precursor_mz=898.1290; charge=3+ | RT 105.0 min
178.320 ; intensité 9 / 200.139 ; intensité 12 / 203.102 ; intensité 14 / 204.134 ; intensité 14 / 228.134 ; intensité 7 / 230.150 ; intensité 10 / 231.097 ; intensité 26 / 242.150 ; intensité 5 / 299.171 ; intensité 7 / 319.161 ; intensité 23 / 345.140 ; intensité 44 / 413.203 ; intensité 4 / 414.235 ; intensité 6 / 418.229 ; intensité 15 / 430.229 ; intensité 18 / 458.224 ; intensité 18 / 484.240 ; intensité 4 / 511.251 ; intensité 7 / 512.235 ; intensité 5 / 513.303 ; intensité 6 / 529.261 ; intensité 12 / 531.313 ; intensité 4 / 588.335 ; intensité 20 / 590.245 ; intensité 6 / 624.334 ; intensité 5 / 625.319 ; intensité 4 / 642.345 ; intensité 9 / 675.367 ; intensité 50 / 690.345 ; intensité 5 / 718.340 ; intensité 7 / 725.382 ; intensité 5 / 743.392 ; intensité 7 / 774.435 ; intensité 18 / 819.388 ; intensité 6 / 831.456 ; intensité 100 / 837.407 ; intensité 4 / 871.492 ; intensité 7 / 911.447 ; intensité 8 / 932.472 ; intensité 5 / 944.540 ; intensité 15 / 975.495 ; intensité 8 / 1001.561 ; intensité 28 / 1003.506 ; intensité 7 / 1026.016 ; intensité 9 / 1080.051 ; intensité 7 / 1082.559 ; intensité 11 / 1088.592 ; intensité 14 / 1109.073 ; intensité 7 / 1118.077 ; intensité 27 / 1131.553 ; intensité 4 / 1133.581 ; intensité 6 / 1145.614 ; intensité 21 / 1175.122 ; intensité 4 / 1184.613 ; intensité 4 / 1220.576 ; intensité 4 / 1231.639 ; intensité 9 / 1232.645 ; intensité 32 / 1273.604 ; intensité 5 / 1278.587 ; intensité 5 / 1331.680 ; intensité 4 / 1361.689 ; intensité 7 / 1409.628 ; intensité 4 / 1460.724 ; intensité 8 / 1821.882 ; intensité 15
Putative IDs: {"TENIALTKPESFESGSGIGVSGLVDGK": "almost certain"}
Mass error: +1.8 ppm
Matched intensity: 88%
Bond coverage: 22 of 26
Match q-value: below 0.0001
Order not shown by the fragments: T1-E2, P9-S11, G26-K27
What each peak is: {"831.456": "y(9)", "675.367": "y(7)", "345.140": "b(3)", "1232.645": "y(14)", "1001.561": "y(11)", "1118.077": "y(23)(2+)", "231.097": "b(2)", "319.161": "y(3)", "1145.614": "y(13)", "588.335": "y(6)", "458.224": "b(4)", "430.229": "a(4)", "774.435": "y(8)", "1821.882": "y(19)", "944.540": "y(10)", "418.229": "y(4)", "1088.592": "y(12)", "204.134": "y(2)", "203.102": "a(2)", "529.261": "b(5)", "200.139": "int(NI-CO)", "1082.559": "y(22)(2+)", "230.150": "int(TK)", "642.345": "b(6)", "1231.639": "y(25)(2+)", "1026.016": "y(21)(2+)", "975.495": "y(20)(2+)", "911.447": "y(19)(2+)", "1460.724": "b(13)", "743.392": "b(7)", "228.134": "int(NI)", "1361.689": "y(15)", "1109.073": "y(23)-H2O(2+)", "871.492": "b(8)", "299.171": "int(NIA)", "511.251": "b(5)-H2O", "513.303": "y(5)-H2O", "590.245": "int(PESFE)", "512.235": "b(5)-NH3", "725.382": "b(7)-H2O", "624.334": "b(6)-H2O", "1331.680": "b(12)", "531.313": "y(5)", "1184.613": "b(11)", "625.319": "b(6)-NH3", "837.407": "b(16)-H2O(2+)"}

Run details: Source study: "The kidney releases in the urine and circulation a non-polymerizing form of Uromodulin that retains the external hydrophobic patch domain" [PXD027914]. The sample: organism: Homo sapiens; method: Orbitrap Fusion Lumos, trypsin digest, EThcD. The protease here was trypsin. The fragmentation method was HCD.